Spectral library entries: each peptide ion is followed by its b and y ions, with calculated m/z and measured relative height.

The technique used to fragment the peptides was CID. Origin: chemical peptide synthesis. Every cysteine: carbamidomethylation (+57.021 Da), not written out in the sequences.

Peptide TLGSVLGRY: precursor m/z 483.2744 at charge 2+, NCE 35
- 751.410 100% [y7]
- 508.288 48% [y4]
- 395.204 44% [y3]
- 215.139 30% [b2]
- 607.356 16% [y5]
- 784.468 16% [b8]
- 571.345 15% [b6]
- 458.261 14% [b5]
- 392.737 12% [b8++]
- 182.081 8% [y1]
- 359.193 7% [b4]
- 694.388 7% [y6]
- 272.160 4% [b3]
- 338.182 2% [y2]
- 376.208 2% [y7++]
- 432.751 2% [y8++]

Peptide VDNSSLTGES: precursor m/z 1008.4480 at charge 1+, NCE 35
- 903.405 100% [b9]
- 616.294 17% [b6]
- 717.341 15% [b7]
- 774.363 9% [b8]
- 506.246 7% [y5]
- 794.353 6% [y8]
- 593.278 4% [y6]
- 680.310 3% [y7]
- 503.210 2% [b5]

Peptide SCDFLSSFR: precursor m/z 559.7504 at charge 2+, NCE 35
- 871.431 100% [y7]
- 496.251 90% [y4]
- 609.336 54% [y5]
- 623.249 37% [b5]
- 756.404 37% [y6]
- 248.070 29% [b2]
- 409.219 29% [y3]
- 510.165 26% [b4]
- 363.097 22% [b3]
- 710.281 10% [b6]
- 322.187 9% [y2]
- 516.234 7% [y8++]
- 797.313 3% [b7]
- 175.119 2% [y1]
- 944.382 2% [b8]
- 248.629 1% [y4++]

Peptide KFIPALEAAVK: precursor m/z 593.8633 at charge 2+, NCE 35
- 798.472 100% [y8]
- 799.471 30% [b7]
- 1058.625 30% [y10]
- 911.556 24% [y9]
- 389.255 23% [b3]
- 1040.614 7% [b10]
- 400.239 6% [b7++]
- 259.153 5% [y5++]
- 276.171 5% [b2]
- 388.255 4% [y4]
- 941.545 4% [b9]
- 456.282 3% [y9++]
- 517.298 2% [y5]
- 630.382 2% [y6]
- 701.419 2% [y7]
- 246.181 1% [y2]
- 435.758 1% [b8++]
- 471.276 1% [b9++]
- 557.345 1% [b5]
- 670.429 1% [b6]
- 870.508 1% [b8]

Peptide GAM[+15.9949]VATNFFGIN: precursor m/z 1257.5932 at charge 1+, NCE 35
- 1125.540 100% [b11]
- 955.434 17% [b9]
- 808.366 13% [b8]
- 1012.456 8% [b10]
- 812.394 4% [y7]
- 883.431 4% [y8]
- 1129.535 4% [y10]
- 597.303 3% [y5]
- 661.297 3% [b7]
- 711.346 3% [y6]
- 982.499 2% [y9]

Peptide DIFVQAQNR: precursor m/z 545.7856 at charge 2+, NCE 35
- 431.730 100% [y7++]
- 616.316 88% [y5]
- 488.258 54% [y4]
- 475.255 47% [b4]
- 376.187 46% [b3]
- 715.385 46% [y6]
- 862.453 44% [y7]
- 417.220 24% [y3]
- 674.351 18% [b6]
- 229.118 17% [b2]
- 289.162 14% [y2]
- 603.314 13% [b5]
- 802.409 11% [b7]
- 916.452 4% [b8]
- 358.196 3% [y6++]
- 175.119 2% [y1]
- 308.662 2% [y5++]

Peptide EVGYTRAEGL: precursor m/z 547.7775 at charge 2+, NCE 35
- 646.352 100% [y6]
- 866.437 59% [y8]
- 189.123 39% [y2]
- 433.722 32% [y8++]
- 482.230 23% [b9++]
- 906.432 14% [b8]
- 229.118 11% [b2]
- 389.203 10% [y4]
- 449.203 8% [b4]
- 453.719 8% [b8++]
- 318.166 6% [y3]
- 483.256 5% [y9++]
- 706.352 5% [b6]
- 405.211 3% [y7++]
- 809.415 3% [y7]
- 963.453 3% [b9]
- 286.140 2% [b3]
- 777.389 2% [b7]

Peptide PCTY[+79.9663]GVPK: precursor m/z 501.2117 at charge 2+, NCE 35
- 758.258 100% [b6]
- 244.166 69% [y2]
- 744.333 53% [y6]
- 258.091 16% [b2]
- 452.685 16% [y7++]
- 904.363 13% [y7]
- 643.285 12% [y5]
- 602.168 7% [b4]
- 659.190 6% [b5]
- 359.138 5% [b3]
- 855.311 5% [b7]
- 343.234 4% [y3]
- 400.255 4% [y4]
- 147.113 3% [y1]
- 372.670 2% [y6++]

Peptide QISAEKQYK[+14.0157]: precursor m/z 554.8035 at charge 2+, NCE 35
- 867.457 100% [y7]
- 580.345 25% [y4]
- 434.232 23% [y7++]
- 780.425 15% [y6]
- 242.150 12% [b2]
- 490.774 10% [y8++]
- 709.388 10% [y5]
- 452.250 8% [y3]
- 529.262 8% [b5]
- 324.192 7% [y2]
- 329.182 6% [b3]
- 474.743 4% [b8++]
- 948.479 4% [b8]
- 161.128 2% [y1]
- 355.198 2% [y5++]
- 390.716 2% [y6++]
- 400.219 1% [b4]
- 657.357 1% [b6]
- 785.415 1% [b7]